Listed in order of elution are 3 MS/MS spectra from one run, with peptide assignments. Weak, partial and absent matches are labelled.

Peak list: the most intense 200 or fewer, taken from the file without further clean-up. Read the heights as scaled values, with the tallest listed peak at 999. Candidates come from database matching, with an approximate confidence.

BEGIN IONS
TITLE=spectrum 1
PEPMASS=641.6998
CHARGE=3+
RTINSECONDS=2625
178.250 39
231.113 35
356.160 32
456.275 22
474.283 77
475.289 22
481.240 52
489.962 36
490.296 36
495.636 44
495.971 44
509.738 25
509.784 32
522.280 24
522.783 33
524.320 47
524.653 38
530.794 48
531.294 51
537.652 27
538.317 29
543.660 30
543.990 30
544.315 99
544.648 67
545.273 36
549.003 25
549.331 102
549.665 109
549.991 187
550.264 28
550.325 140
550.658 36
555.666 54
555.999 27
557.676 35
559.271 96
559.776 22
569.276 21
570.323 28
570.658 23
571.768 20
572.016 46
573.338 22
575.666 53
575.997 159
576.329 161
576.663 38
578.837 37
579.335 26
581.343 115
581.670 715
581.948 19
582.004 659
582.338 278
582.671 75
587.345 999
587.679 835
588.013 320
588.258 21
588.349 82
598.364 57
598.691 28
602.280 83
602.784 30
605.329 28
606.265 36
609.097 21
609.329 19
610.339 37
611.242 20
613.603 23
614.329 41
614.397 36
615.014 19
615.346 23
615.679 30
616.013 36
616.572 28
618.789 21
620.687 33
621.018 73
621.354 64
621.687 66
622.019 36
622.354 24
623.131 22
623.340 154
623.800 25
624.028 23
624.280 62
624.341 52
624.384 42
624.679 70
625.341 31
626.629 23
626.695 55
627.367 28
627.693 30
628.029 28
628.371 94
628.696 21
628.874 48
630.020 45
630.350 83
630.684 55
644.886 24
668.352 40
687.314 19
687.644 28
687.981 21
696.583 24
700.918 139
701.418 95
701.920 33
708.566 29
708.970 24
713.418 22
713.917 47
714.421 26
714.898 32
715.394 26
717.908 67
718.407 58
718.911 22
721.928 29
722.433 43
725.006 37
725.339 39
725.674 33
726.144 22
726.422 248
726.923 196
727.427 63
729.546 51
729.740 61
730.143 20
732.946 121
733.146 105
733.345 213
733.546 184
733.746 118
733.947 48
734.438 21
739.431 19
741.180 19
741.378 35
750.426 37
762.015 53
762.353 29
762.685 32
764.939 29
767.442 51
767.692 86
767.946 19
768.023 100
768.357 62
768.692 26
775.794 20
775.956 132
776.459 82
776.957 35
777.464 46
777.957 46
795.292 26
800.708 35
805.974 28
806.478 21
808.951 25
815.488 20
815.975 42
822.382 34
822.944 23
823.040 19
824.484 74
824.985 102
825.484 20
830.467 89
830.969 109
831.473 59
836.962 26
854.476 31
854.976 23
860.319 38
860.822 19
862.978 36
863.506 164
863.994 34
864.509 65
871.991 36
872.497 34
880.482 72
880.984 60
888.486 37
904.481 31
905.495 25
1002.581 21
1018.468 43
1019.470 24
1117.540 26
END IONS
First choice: [-17.0265]-QFPVGRVHRLLRKGNY, fairly high, 90%
Molecular formula: C88H139N29O20; Theoretical neutral mass: 1922.0751 Da; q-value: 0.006
Ions assigned:
y(12)-17^2	726.42
y(12)-17^2 iso1	726.92
y(7)	863.51
y(13)-17^2	775.96
y(14)-17^2 iso1	824.99
y(10)^2	628.37
y(13)-17^2 iso1	776.46
y(14)-17^2	824.48
y(7) iso1	864.51
y(12)-17^2 iso2	727.43
y(14)^3	555.67
y(4)	481.24
b(9)^2 iso1	531.29
b(9)^2	530.79
y(10)^2 iso1	628.87
y(13)-17^2 iso3	777.46
b(12)^2 iso1	722.43
b(6)	668.35
y(9)^2	578.84
y(6)	750.43
y(13)-17^2 iso2	776.96
a(2)	231.11
b(3)	356.16
b(8)	904.48
b(12)^2	721.93
b(14)-17^2	805.97
y(9)-17^2	570.32
y(14)^3 iso1	556.00
y(9)^2 iso1	579.34
b(9)-17^2	522.28
b(12)-17^2	713.42
y(8)-17	1002.58
b(14)-17^2 iso1	806.48
y(14)-17^2 iso2	825.48

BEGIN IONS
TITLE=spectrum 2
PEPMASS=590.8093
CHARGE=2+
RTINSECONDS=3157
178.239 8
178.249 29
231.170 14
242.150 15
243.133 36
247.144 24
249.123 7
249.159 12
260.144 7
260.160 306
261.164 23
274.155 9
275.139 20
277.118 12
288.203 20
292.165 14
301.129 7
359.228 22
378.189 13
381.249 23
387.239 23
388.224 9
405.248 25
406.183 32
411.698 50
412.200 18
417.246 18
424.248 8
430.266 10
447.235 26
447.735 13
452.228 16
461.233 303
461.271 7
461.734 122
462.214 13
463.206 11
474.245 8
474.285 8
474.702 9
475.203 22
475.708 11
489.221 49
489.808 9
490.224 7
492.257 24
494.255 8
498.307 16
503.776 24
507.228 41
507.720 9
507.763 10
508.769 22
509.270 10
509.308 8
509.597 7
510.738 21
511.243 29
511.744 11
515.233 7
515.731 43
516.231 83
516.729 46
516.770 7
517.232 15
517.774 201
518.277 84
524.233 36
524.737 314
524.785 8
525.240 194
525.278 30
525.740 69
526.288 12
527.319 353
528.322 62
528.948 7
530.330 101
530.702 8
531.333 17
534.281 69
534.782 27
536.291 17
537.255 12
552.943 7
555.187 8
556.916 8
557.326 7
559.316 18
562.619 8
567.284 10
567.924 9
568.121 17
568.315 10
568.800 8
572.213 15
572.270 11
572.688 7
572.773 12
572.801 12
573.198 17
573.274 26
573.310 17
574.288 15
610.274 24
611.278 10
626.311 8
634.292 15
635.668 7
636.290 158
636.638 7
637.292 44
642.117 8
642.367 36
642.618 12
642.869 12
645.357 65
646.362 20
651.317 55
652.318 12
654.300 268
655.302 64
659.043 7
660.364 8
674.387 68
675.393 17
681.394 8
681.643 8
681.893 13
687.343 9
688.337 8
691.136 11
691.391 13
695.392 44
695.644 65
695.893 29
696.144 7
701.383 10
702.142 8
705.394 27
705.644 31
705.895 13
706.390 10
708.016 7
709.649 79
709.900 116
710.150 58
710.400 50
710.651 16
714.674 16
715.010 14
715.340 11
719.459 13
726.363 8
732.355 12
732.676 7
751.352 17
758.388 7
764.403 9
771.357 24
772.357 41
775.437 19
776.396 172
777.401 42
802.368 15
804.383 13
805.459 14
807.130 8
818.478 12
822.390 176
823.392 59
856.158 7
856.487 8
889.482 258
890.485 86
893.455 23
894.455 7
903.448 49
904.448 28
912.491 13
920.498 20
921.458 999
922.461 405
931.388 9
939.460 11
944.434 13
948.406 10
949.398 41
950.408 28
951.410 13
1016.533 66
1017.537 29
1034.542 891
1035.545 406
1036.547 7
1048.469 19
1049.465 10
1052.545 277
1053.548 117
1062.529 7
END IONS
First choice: unknown

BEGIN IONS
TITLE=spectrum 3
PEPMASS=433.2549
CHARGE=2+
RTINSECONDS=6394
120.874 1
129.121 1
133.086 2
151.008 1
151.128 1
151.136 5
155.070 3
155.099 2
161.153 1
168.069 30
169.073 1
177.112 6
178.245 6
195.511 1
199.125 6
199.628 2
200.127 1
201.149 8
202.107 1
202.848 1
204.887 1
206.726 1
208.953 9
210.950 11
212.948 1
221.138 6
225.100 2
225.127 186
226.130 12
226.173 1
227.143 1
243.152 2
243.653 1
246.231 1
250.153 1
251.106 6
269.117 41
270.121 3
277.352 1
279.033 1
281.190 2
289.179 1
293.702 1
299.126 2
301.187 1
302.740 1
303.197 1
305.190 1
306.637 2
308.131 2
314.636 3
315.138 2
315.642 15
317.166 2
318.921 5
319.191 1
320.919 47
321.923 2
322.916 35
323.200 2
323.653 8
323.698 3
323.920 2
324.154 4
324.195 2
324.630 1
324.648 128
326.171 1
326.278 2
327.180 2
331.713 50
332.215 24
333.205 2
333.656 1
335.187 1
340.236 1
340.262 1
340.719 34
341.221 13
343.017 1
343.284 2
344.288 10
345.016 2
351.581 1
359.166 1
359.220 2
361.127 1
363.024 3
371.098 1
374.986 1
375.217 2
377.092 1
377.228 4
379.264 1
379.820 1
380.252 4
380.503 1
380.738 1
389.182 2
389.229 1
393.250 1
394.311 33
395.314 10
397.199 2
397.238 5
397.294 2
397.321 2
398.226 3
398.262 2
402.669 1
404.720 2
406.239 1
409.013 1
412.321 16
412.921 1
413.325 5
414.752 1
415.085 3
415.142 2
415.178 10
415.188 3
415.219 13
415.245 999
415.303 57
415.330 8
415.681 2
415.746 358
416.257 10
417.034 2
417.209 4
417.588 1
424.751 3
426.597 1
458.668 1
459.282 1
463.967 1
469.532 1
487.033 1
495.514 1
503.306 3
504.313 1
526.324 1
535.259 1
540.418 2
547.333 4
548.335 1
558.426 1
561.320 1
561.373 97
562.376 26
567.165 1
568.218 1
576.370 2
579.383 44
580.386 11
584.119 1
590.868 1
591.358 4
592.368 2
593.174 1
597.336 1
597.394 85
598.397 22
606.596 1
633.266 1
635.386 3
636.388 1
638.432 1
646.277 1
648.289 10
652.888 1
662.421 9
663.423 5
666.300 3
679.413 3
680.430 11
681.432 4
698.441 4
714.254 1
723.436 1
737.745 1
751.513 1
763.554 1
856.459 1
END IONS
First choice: not identified

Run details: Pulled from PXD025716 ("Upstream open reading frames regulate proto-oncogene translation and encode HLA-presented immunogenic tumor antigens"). The biological material was derived from Homo sapiens. Recorded for this sample: material: CD34-enriched hematopoietic progenitor cells from mobilized blood; clinical group: benign (no hematological malignancy); extract: HLA class I peptides (W6/32 immunoaffinity); method: nano-LC-MS/MS, Orbitrap Fusion Lumos, CID, positive. The analysis was done without digesting the sample with a protease. Fragmented by CID.